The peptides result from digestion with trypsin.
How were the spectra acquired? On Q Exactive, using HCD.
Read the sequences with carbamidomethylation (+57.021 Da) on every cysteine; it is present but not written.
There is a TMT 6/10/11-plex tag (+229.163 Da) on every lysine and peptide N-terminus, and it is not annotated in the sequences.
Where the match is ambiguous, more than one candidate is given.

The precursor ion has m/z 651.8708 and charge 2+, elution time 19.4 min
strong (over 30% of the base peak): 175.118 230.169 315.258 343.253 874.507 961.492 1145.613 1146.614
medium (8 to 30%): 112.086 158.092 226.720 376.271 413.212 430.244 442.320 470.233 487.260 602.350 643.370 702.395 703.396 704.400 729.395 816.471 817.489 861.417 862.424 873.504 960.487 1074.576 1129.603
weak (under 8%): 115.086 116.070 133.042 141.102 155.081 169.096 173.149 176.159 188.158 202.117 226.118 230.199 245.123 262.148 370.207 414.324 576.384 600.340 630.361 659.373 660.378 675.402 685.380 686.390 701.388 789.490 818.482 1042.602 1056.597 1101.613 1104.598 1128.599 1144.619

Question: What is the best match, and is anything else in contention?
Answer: IVCTLGPASR
Estimated probability: 0.99

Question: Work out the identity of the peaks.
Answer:
230.169  cleaved tag
343.253  b1
315.258  a1
175.118  y1
703.396  b4
873.504  b6
960.487  y9
470.233  y5-17
442.320  b2
430.244  y4
413.212  y4-17
487.260  y5
158.092  y1-17
861.417  y8
112.086  imm R-17
602.350  b3
816.471  b5
245.123  y2-17
226.118  internal-GPA
600.340  y6
701.388  y7
675.402  a4
262.148  y2
685.380  b4-18
414.324  a2
133.042  imm C(cam)

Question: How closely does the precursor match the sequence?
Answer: From the calculated m/z, 651.8737, an error of -4.4 ppm follows.

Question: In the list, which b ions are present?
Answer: b1, b2, b3, b4, b5 and b6.